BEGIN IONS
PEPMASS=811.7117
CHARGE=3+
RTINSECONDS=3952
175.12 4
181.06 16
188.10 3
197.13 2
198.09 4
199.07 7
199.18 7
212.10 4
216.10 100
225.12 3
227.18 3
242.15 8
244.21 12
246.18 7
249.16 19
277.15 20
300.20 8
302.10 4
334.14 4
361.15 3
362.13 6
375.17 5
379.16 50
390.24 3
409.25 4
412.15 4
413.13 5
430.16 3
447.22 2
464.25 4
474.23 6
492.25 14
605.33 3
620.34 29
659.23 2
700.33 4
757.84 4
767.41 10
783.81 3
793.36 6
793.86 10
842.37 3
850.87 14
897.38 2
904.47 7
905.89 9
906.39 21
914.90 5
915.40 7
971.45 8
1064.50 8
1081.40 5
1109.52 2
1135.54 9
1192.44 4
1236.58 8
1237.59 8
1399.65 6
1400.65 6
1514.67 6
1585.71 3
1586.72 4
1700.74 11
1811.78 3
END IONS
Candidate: SQYLIQN[Deamidated]ADYTAC[Carbamidomethyl]HFPNYVK
Confidence in the match: 99%
Next best: none in contention
PTMs: deamidation on N7 and carbamidomethylation on C13
Calculated monoisotopic mass: 2432.1107 Da
Precursor mass error: +1.1 ppm
Share of listed intensity explained: 86%
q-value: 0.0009
From protein: pyruvate dehydrogenase (NADP(+)) (EHI_051060, C4LTX6)
Protein's organism: Entamoeba histolytica
Measured neutral mass: 2432.113 Da
Order not fixed by the main ion series: S1-Q2, P16-N17, V19-K20
Annotated peaks: 246.18 [y2 +VK], 409.25 [y3 +Y], 620.34 [y5 +PN], 767.41 [y6 +F], 904.47 [y7 +H], 1064.50 [y8 +C[Carbamidomethyl]], 1135.54 [y9 +A], 1236.58 [y10 +T], 1399.65 [y11 +Y], 700.33 [y11 2+], 1514.67 [y12 +D], 757.84 [y12 2+], 1585.71 [y13 +A], 793.36 [y13 2+], 1700.74 [y14 +N[Deamidated]], 850.87 [y14 2+], 914.90 [y15 2+ +Q], 971.45 [y16 2+ +I], 1109.52 [y18 2+ +YL], 216.10 [b2 +SQ], 379.16 [b3 +Y], 492.25 [b4 +L], 605.33 [b5 +I], 842.37 [y14-NH3 2+], 1811.78 [y15-NH3], 905.89 [y15-H2O 2+], 906.39 [y15-NH3 2+], 198.09 [b2-H2O], 199.07 [b2-NH3], 361.15 [b3-H2O], 362.13 [b3-NH3], 474.23 [b4-H2O], 188.10 [a2], 464.25 [a4], 199.18 [LI-CO internal], 212.10 [PN internal], 227.18 [LI internal], 242.15 [IQ internal], 249.16 [YL-CO internal], 277.15 [YL internal], 302.10 [N[Deamidated]AD internal], 375.17 [PNY internal], 390.24 [YLI internal], 430.16 [QN[Deamidated]AD internal], 793.86 [y13 2+ 13C], 915.40 [y15 2+ 13C], 1237.59 [y10 13C], 1400.65 [y11 13C], 1586.72 [y13 13C]

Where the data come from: The sample originates from Entamoeba histolytica HM-1:IMSS. Sample conditions: strain: HM-1:IMSS; material: trophozoites; genotype: HA-EhRacM overexpression; treatment: DSP crosslinking; medium: BIS medium; extract: anti-HA co-immunoprecipitation eluate. Digest: trypsin. Instrument | Orbitrap Fusion Lumos.